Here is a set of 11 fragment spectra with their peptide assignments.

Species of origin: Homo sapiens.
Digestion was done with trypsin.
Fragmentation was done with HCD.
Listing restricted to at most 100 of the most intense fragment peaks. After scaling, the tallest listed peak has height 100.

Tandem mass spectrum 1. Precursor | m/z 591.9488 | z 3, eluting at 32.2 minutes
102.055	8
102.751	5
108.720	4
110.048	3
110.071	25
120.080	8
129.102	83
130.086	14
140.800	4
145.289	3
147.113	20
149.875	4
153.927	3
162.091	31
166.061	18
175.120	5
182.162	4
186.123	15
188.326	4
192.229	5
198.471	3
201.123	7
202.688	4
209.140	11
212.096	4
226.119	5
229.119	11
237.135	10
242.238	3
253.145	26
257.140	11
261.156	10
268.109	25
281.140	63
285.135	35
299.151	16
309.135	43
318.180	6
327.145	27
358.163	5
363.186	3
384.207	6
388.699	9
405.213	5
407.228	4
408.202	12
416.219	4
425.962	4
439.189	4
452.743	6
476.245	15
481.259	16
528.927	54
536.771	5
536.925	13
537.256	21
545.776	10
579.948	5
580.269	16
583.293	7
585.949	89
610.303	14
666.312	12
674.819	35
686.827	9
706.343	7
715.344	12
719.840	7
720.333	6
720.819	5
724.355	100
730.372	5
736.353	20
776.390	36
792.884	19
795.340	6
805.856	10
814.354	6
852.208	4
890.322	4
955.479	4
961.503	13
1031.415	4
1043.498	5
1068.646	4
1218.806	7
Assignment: [Acetyl]-FHVEEEGKGKDASGNK (confident)
Backbone bonds with an ion: 13 of 15
Protein's organism: Homo sapiens
Order not fixed by the main ion series: G9-D11
Peak assignments: 102.055: immonium E | 110.071: immonium H | 120.080: immonium F | 129.102: y1-H2O | 130.086: y1-NH3 | 147.113: y1 | 162.091: a1 | 186.123: int GK | 201.123: int VE-CO | 209.140: int HV-CO | 229.119: int VE | 237.135: int HV | 261.156: y2 | 299.151: a2 | 309.135: b2-H2O | 318.180: y3 | 327.145: b2 | 358.163: int VEE | 388.699: y8(2+) | 405.213: y4 | 408.202: b3-H2O | 452.743: y9(2+) | 476.245: y5 | 481.259: y10(2+) | 528.927: y15(3+) | 536.771: y11-H2O(2+) | 537.256: b4-H2O | 545.776: y11(2+) | 583.293: b10-H2O(2+) | 585.949: precursor-H2O(3+) | 610.303: y12(2+) | 666.312: y13-NH3(2+) | 674.819: y13(2+) | 715.344: y14-H2O(2+) | 719.840: b13-H2O(2+) | 720.333: b13-NH3(2+) | 724.355: y14(2+) | 776.390: y8 | 792.884: y15(2+) | 795.340: b6-H2O | 805.856: b15-NH3(2+) | 961.503: y10

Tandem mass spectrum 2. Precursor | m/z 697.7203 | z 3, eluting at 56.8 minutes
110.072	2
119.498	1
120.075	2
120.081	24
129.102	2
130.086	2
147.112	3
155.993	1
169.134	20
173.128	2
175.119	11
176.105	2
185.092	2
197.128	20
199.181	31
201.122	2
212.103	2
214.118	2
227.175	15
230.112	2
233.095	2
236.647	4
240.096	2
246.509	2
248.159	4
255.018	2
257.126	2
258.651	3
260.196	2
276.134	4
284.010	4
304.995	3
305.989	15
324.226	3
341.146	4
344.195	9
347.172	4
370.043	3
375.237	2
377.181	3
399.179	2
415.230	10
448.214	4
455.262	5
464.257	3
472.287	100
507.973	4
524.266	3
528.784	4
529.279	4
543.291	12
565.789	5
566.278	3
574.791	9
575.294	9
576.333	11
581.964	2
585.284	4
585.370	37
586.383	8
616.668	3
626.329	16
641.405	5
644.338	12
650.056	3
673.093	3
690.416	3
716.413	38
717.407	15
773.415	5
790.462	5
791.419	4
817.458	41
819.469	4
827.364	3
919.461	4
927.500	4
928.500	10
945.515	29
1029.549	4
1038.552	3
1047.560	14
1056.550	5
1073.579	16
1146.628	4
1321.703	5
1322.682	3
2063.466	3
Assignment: LLPVFAQTFQQTMLPSIR picked at isotope +1 (fairly confident)
Backbone bonds with an ion: 12 of 17
Protein's organism: Homo sapiens
Order not fixed by the main ion series: V4-A6, T8-F9, S16-I17
Peak assignments: 120.081: immonium F | 169.134: int PV-CO | 173.128: int SI-CO | 175.119: y1 | 185.092: int PS | 197.128: int PV | 199.181: a2 | 201.122: int SI | 212.103: int QT-H2O | 227.175: b2 | 230.112: int QT | 233.095: int TM | 236.647: y4(2+) | 257.126: int QQ | 276.134: int FQ | 324.226: b3 | 344.195: int PVF | 347.172: int FAQ | 375.237: y3 | 377.181: int QTF | 415.230: int PVFA | 455.262: y4-NH3 | 464.257: y8-H2O(2+) | 472.287: y4 | 528.784: y9-NH3(2+) | 543.291: int PVFAQ | 585.370: y5 | 641.405: b6 | 644.338: int PVFAQT | 716.413: y6 | 817.458: y7 | 927.500: y8-H2O | 928.500: y8-NH3 | 945.515: y8 | 1056.550: y9-NH3 | 1073.579: y9 | 1321.703: y11

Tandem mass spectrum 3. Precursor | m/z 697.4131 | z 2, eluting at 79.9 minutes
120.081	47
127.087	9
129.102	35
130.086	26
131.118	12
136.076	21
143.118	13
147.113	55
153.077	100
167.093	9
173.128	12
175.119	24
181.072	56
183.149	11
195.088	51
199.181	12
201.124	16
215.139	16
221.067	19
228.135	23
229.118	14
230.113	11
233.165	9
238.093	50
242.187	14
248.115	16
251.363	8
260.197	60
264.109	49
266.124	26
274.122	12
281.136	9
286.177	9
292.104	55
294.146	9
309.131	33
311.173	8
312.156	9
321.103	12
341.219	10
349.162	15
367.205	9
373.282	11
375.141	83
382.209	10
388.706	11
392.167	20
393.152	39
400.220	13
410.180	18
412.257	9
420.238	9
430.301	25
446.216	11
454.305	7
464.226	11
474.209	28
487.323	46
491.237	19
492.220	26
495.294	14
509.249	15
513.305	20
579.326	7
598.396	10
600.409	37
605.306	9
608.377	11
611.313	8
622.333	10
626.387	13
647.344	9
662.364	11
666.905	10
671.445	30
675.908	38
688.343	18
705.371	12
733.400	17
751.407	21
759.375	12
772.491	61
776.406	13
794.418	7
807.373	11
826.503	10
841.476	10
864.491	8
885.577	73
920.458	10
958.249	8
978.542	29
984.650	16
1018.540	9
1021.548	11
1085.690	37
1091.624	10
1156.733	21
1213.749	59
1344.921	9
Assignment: [Carbamyl]-HGATVLTALGGILK (confident)
Backbone bonds with an ion: 13 of 13
Protein's organism: Homo sapiens
Order not fixed by the main ion series: none
Peak assignments: 129.102: y1-H2O | 130.086: y1-NH3 | 147.113: y1 | 153.077: a1 | 173.128: int TV-CO | 181.072: b1 | 201.124: int TV | 215.139: int LT | 228.135: int LGG | 230.113: int GAT | 238.093: b2 | 242.187: y2-H2O | 260.197: y2 | 281.136: a3 | 286.177: int LTA | 309.131: b3 | 341.219: int LGGI | 373.282: y3 | 388.706: b8-H2O(2+) | 392.167: b4-H2O | 410.180: b4 | 430.301: y4 | 487.323: y5 | 491.237: b5-H2O | 509.249: b5 | 600.409: y6 | 622.333: b6 | 671.445: y7 | 705.371: b7-H2O | 772.491: y8 | 776.406: b8-H2O | 794.418: b8 | 885.577: y9 | 984.650: y10 | 1021.548: b11 | 1085.690: y11 | 1156.733: y12 | 1213.749: y13

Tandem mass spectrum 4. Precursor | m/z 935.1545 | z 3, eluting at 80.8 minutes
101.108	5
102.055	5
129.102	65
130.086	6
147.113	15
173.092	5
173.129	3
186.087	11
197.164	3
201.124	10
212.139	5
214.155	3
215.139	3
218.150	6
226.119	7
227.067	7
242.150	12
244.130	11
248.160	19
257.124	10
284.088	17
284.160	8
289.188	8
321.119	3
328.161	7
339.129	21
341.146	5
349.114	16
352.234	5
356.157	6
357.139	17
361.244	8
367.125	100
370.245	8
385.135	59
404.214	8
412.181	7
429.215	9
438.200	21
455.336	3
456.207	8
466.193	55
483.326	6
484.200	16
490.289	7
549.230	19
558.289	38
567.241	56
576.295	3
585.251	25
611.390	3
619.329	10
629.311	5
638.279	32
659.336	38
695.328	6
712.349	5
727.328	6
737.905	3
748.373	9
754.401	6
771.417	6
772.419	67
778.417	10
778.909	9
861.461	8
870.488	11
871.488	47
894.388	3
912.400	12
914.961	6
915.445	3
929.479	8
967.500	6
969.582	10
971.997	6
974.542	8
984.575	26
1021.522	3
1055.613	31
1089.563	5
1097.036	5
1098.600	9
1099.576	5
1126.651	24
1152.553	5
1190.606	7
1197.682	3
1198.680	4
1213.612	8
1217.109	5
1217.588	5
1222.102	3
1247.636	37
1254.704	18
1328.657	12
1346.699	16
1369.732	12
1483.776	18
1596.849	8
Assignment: KLQIQC[Carbamidomethyl]VVEDDKVGTDLLEEEITK picked at isotope +1 (fairly confident)
Backbone bonds with an ion: 20 of 23
Protein's organism: Homo sapiens
Order not fixed by the main ion series: K1-Q3, V8-E9
Peak assignments: 101.108: a1 | 102.055: immonium E | 129.102: y1-H2O | 130.086: y1-NH3 | 147.113: y1 | 248.160: y2 | 352.234: b3-H2O | 361.244: y3 | 370.245: b3 | 455.336: a4 | 483.326: b4 | 490.289: y4 | 611.390: b5 | 619.329: y5 | 737.905: y13(2+) | 748.373: y6 | 754.401: b6-NH3 | 771.417: b6 | 772.419: b6+i | 778.417: b13(2+) | 861.461: y7 | 870.488: b7 | 871.488: b7+i | 914.961: b16(2+) | 974.542: y8 | 1089.563: y9 | 1098.600: b9 | 1190.606: y10 | 1213.612: b10 | 1217.109: y21(2+) | 1247.636: y11 | 1328.657: b11 | 1346.699: y12

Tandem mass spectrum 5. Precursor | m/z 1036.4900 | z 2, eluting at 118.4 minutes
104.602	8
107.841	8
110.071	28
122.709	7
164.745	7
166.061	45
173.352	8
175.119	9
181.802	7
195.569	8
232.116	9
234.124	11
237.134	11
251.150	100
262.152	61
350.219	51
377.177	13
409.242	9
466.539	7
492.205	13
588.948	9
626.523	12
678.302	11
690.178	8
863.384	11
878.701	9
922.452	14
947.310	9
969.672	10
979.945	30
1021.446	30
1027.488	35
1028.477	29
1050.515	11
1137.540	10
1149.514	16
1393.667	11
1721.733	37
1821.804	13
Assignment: IHVSDQELQSANASVDDSR picked at isotope +1 (fairly confident)
Backbone bonds with an ion: 11 of 18
Protein's organism: Homo sapiens
Order not fixed by the main ion series: I1-H2, S4-L8, N12-A13, S14-V15
Peak assignments: 110.071: immonium H | 175.119: y1 | 237.134: int HV | 251.150: b2 | 262.152: y2 | 350.219: b3 | 377.177: y3 | 492.205: y4 | 678.302: y6 | 863.384: y8 | 922.452: b8 | 1021.446: y10 | 1027.488: precursor-NH3(2+) | 1050.515: b9 | 1137.540: b10 | 1149.514: y11 | 1393.667: b13 | 1721.733: y16

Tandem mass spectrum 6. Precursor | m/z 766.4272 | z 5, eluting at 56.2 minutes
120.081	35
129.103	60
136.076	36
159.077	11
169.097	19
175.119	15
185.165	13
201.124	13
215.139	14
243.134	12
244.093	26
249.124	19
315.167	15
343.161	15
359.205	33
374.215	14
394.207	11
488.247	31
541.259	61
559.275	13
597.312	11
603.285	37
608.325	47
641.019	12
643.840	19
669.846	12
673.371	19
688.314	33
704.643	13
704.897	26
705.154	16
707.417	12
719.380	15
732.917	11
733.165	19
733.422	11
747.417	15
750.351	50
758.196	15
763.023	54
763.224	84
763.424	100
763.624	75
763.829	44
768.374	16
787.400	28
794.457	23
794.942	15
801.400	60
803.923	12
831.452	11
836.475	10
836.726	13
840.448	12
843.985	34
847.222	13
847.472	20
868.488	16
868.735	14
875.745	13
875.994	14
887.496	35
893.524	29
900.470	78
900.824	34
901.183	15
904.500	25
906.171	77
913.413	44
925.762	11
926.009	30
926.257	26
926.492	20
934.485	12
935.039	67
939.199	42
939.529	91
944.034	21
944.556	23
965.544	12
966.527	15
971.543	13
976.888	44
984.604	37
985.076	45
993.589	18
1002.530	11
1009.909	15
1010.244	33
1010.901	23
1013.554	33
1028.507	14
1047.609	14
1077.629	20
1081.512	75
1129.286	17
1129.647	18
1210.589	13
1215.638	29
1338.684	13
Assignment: KSDIDEIVLVGGSTRIPKIQQLVKEFFNGKEPSR (fairly confident)
Backbone bonds with an ion: 16 of 33
Protein's organism: Homo sapiens
Order not fixed by the main ion series: K1-D5, G11-R15, I16-L22, E25-F26, G29-K30, P32-S33
Peak assignments: 120.081: immonium F | 175.119: y1 | 315.167: int GKE | 359.205: y3 | 394.207: y7(2+) | 488.247: y4 | 541.259: b5-H2O | 559.275: b5 | 669.846: y11(2+) | 673.371: y6 | 688.314: b6 | 719.380: y12(2+) | 763.023: precursor-NH3(5+) | 763.224: precursor-NH3(5+)+i | 763.424: precursor-NH3(5+)+2i | 763.624: precursor-NH3(5+)+3i | 787.400: y7 | 801.400: b7 | 900.470: b8 | 906.171: y24(3+) | 934.485: y8 | 939.199: y25(3+) | 939.529: y25(3+)+i | 965.544: b26(3+) | 976.888: y26(3+) | 1009.909: y27(3+) | 1010.244: y27(3+)+i | 1013.554: b9 | 1047.609: y28(3+) | 1129.647: y19(2+) | 1210.589: y10 | 1338.684: y11

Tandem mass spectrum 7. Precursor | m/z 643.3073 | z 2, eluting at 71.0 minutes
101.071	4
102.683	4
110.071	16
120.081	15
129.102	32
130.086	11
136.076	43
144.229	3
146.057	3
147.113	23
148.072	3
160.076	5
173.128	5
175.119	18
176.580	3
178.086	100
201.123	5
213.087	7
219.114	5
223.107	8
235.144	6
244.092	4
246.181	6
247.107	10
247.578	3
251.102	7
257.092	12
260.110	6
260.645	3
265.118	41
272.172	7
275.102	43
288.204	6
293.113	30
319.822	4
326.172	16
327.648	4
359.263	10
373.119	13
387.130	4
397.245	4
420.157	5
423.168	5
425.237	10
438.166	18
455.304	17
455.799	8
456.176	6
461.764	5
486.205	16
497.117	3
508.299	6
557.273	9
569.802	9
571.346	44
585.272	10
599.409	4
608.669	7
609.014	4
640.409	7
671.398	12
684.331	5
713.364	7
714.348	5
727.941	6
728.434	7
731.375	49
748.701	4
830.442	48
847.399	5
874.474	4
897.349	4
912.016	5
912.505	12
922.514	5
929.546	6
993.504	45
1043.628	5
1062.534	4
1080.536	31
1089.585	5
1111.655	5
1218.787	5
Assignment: [Acetyl]-YSYVC[Carbamidomethyl]PDLVK (confident)
Backbone bonds with an ion: 8 of 9
Protein's organism: Homo sapiens
Order not fixed by the main ion series: P6-D7
Peak assignments: 129.102: y1-H2O | 130.086: y1-NH3 | 136.076: immonium Y | 147.113: y1 | 178.086: a1 | 213.087: int PD | 223.107: int SY-CO | 246.181: y2 | 251.102: int SY | 265.118: a2 | 275.102: b2-H2O | 293.113: b2 | 326.172: int PDL | 359.263: y3 | 373.119: int C[Carbamidomethyl]PD | 423.168: int YVC[Carbamidomethyl] | 425.237: int PDLV | 438.166: b3-H2O | 456.176: b3 | 486.205: int C[Carbamidomethyl]PDL | 571.346: y5 | 713.364: y6-H2O | 714.348: y6-NH3 | 731.375: y6 | 830.442: y7 | 993.504: y8 | 1062.534: y9-H2O | 1080.536: y9

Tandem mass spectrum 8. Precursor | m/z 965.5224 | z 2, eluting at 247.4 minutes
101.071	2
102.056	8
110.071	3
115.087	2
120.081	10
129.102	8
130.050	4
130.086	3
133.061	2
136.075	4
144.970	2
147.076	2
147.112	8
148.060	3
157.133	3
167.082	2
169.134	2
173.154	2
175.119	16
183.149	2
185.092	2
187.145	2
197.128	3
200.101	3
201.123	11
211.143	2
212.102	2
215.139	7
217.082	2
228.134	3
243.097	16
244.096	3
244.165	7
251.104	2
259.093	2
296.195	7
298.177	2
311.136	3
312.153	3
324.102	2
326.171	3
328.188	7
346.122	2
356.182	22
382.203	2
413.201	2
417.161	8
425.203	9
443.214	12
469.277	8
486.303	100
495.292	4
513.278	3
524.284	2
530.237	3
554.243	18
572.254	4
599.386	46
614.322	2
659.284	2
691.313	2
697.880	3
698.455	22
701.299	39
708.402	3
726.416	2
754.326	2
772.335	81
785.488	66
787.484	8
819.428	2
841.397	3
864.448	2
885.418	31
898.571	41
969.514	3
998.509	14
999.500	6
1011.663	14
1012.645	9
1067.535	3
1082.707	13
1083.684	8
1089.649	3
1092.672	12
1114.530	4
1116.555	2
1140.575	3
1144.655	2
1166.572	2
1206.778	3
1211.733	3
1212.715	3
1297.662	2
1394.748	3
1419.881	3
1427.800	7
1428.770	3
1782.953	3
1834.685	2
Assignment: [Acetyl]-M[Oxidation]AELSEEALLSVLPTIR (fairly confident)
Backbone bonds with an ion: 9 of 16
Protein's organism: Homo sapiens
Order not fixed by the main ion series: M1-L4, S5-E6, E7-A8, P14-I16
Peak assignments: 102.056: immonium E | 175.119: y1 | 346.122: int SEE | 417.161: int SEEA | 443.214: int EEAL | 469.277: y4-NH3 | 486.303: y4 | 599.386: y5 | 698.455: y6 | 785.488: y7 | 898.571: y8 | 1011.663: y9 | 1211.733: y11 | 1427.800: y13

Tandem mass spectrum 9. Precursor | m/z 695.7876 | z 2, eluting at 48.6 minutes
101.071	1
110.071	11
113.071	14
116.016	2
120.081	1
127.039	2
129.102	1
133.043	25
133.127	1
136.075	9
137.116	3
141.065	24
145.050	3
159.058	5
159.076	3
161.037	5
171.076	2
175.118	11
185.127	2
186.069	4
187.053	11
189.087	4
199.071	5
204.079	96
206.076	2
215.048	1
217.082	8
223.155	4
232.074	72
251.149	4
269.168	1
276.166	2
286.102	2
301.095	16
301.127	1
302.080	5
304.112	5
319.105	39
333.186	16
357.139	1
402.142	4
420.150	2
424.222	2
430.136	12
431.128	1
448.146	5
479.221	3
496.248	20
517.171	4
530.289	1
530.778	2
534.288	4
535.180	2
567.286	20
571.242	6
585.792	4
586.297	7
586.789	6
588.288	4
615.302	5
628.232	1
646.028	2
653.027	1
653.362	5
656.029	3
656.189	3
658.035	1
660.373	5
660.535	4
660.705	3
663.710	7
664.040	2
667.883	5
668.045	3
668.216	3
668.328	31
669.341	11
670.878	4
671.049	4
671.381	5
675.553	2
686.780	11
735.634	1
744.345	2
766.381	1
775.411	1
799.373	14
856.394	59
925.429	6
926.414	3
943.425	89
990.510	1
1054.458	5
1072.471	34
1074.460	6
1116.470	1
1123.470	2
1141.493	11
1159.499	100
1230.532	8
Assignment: C[Carbamidomethyl]ASQ[Deamidated]SGMTAYGTR (confident)
Backbone bonds with an ion: 12 of 12
Protein's organism: Homo sapiens
Order not fixed by the main ion series: none
Peak assignments: 133.043: a1 | 136.075: immonium Y | 141.065: int AS-H2O | 159.076: int AS | 175.118: y1 | 189.087: int SQ[Deamidated]-CO | 199.071: int SQ[Deamidated]-H2O | 204.079: a2 | 217.082: int SQ[Deamidated] | 232.074: b2 | 276.166: y2 | 286.102: int SQ[Deamidated]S-H2O | 301.095: b3-H2O | 304.112: int SQ[Deamidated]S | 319.105: b3 | 333.186: y3 | 420.150: a4 | 430.136: b4-H2O | 448.146: b4 | 479.221: y4-NH3 | 496.248: y4 | 517.171: b5-H2O | 535.180: b5 | 567.286: y5 | 571.242: y11-H2O(2+) | 668.328: y6 | 686.780: precursor-H2O(2+) | 799.373: y7 | 856.394: y8 | 943.425: y9 | 1054.458: y10-H2O | 1072.471: y10 | 1141.493: y11-H2O | 1159.499: y11 | 1230.532: y12

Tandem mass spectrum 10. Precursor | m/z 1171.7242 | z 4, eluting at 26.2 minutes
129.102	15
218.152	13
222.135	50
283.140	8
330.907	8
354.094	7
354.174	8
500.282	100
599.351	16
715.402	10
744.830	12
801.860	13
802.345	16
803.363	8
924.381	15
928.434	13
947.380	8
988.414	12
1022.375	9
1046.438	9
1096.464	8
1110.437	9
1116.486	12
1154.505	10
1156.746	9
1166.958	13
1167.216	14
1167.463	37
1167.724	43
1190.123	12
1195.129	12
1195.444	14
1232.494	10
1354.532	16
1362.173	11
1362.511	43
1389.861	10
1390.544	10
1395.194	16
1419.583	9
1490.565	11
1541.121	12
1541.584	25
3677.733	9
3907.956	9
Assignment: RKEEEEAEDKEDDEDKDEDEEDEEDKEEDEEEDVPGQAK picked at isotope +1 (fairly confident)
Backbone bonds with an ion: 12 of 38
Protein's organism: Homo sapiens
Order not fixed by the main ion series: R1-D9, K10-D12, E14-D15, D17-E18, D19-E20, E21-D22, E23-D25, K26-D33, P35-Q37, A38-K39
Peak assignments: 129.102: y1-H2O | 218.152: y2 | 283.140: int PGQ | 500.282: y5 | 599.351: y6 | 744.830: b12(2+) | 801.860: y14(2+) | 802.345: b13(2+) | 924.381: b15(2+) | 988.414: b16(2+) | 1110.437: b18(2+) | 1116.486: b9 | 1166.958: precursor-H2O(4+) | 1167.216: precursor-NH3(4+) | 1167.463: precursor-NH3(4+)+i | 1232.494: b20(2+) | 1354.532: b22(2+) | 1362.173: b33(3+) | 1362.511: b33(3+)+i | 1395.194: b34(3+)

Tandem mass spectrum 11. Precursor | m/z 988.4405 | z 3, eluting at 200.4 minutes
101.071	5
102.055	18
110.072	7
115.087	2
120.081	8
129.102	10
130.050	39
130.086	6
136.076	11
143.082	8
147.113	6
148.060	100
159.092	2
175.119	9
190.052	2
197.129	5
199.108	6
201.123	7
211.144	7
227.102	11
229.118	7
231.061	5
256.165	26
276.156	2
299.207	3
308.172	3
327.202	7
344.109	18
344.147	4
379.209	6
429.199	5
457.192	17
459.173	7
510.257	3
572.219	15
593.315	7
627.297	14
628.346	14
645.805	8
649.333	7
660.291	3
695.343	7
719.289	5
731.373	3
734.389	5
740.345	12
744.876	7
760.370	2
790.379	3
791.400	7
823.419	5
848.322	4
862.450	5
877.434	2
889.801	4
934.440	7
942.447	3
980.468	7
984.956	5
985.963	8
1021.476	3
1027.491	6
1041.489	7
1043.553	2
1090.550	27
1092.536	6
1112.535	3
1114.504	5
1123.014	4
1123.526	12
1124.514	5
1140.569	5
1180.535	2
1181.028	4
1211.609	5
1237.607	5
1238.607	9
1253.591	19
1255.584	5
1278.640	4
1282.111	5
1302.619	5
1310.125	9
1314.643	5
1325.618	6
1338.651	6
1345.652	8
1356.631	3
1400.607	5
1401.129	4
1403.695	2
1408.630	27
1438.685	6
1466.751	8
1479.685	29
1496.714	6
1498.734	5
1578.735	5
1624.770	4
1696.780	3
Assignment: [Acetyl]-M[Oxidation]ADDLDFETGDAGASATFPMQC[Carbamidomethyl]SALRK (fairly confident)
Backbone bonds with an ion: 13 of 26
Order not fixed by the main ion series: A2-L5, F7-E8, G10-A12, G13-A14, S15-A16, P19-M20, C22-R26
Peak assignments: 101.071: immonium Q | 102.055: immonium E | 120.081: immonium F | 129.102: y1-H2O | 130.086: y1-NH3 | 147.113: y1 | 190.052: b1 | 734.389: y6 | 740.345: y13-NH3(2+) | 848.322: b7-H2O | 862.450: y7 | 934.440: y18(2+) | 984.956: y19(2+) | 1090.550: y9 | 1114.504: y21-NH3(2+) | 1123.014: y21(2+) | 1180.535: y22(2+) | 1181.028: y22(2+)+i | 1237.607: y10 | 1338.651: y11 | 1479.685: y13-NH3 | 1496.714: y13 | 1624.770: y15